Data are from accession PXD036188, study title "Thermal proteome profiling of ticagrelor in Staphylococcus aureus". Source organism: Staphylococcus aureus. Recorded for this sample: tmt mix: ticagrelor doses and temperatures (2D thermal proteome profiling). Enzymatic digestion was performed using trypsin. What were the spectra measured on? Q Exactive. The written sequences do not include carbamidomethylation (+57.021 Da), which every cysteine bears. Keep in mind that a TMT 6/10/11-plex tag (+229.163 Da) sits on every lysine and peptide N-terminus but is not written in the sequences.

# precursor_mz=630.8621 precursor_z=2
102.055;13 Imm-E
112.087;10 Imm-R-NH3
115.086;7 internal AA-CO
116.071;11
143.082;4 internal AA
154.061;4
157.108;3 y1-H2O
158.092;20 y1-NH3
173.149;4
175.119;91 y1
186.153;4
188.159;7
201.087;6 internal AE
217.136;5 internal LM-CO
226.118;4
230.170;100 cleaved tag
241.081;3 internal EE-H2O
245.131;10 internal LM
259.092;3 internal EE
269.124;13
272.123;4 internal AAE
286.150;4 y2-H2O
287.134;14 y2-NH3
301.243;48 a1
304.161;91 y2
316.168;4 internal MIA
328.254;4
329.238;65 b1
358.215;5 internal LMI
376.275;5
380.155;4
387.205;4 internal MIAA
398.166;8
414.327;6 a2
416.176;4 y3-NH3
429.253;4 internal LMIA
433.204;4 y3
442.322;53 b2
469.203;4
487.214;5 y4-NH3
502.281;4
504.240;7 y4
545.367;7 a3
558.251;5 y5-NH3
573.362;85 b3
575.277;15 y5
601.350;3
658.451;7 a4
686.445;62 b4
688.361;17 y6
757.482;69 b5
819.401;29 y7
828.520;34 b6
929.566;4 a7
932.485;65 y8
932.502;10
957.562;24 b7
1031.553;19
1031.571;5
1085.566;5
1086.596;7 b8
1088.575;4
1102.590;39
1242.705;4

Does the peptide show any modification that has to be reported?
No.

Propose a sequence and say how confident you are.
VLMIAAEER
Certainty: 0.99

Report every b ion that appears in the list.
b1, b2, b3, b4, b5, b6, b7 and b8.

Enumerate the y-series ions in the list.
y1, y2, y3, y4, y5, y6, y7 and y8.